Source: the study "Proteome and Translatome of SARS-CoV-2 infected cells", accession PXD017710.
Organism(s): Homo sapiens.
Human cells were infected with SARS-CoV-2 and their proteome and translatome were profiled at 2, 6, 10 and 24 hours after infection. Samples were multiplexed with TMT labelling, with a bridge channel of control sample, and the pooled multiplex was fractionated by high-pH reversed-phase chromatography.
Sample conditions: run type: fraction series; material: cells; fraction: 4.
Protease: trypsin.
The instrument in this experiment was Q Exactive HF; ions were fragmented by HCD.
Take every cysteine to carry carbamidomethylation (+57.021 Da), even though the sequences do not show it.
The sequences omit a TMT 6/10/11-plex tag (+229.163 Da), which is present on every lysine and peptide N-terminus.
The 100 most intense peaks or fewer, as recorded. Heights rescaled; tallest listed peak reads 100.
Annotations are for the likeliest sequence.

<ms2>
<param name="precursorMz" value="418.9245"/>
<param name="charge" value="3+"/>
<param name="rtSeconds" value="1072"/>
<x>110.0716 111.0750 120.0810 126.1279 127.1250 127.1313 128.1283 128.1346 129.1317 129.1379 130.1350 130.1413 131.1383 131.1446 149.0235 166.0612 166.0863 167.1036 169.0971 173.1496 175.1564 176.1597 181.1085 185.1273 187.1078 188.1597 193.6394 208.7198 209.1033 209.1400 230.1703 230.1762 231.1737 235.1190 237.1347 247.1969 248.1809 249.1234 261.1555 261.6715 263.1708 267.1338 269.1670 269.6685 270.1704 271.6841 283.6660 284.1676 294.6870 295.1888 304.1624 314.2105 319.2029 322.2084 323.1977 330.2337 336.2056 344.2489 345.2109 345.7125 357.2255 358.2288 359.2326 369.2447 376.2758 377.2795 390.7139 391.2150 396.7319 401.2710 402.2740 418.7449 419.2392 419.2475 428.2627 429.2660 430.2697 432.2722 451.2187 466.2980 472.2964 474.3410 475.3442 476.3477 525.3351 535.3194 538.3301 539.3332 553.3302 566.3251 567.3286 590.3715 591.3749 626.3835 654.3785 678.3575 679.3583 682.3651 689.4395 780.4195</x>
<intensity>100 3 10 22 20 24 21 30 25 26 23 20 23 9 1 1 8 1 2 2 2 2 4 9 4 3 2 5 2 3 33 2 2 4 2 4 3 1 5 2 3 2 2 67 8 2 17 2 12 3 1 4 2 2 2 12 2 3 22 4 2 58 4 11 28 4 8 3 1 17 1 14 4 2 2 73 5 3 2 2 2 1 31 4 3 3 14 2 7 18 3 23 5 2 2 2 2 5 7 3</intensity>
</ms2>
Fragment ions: y1 (376.28), y2 (475.34), y3 (590.37), y4 (689.44), b1 (358.23), b2 (429.27), b3 (566.33), b3^2 (283.67), b5 (780.42), b5^2 (390.71), a1 (330.23), a2 (401.27), a3 (538.33), int(AH-28) (181.11), int(AH) (209.10), int(HV-28) (209.14), int(HV) (237.13), imm. H (110.07), cleaved tag (230.17), reporter ion (126.13), reporter ion (127.13), reporter ion (127.13), reporter ion (128.13), reporter ion (128.13), reporter ion (129.13), reporter ion (129.14), reporter ion (130.14), reporter ion (130.14), reporter ion (131.14), reporter ion (131.14), imm. H 13C (111.08), cleaved tag 13C (231.17), b3^2 13C (284.17), b1 13C (359.23), y1 13C (377.28), b5^2 13C (391.22), a2 13C (402.27), b2 13C (430.27), y2 13C (476.35), a3 13C (539.33), b3 13C (567.33), y3 13C (591.37)
First choice: QAHVDVK (prob. 99%)
PTMs: only the fixed ones
Calculated monoisotopic mass: 1253.7498 Da
Bonds covered: 6 of 6
From protein: Succinate--CoA ligase [ADP-forming] subunit beta, mitochondrial (SUCLA2, Q9P2R7)
Residues: 452-458
Measured neutral mass: 1253.752 Da
Residues whose order the peaks leave open: none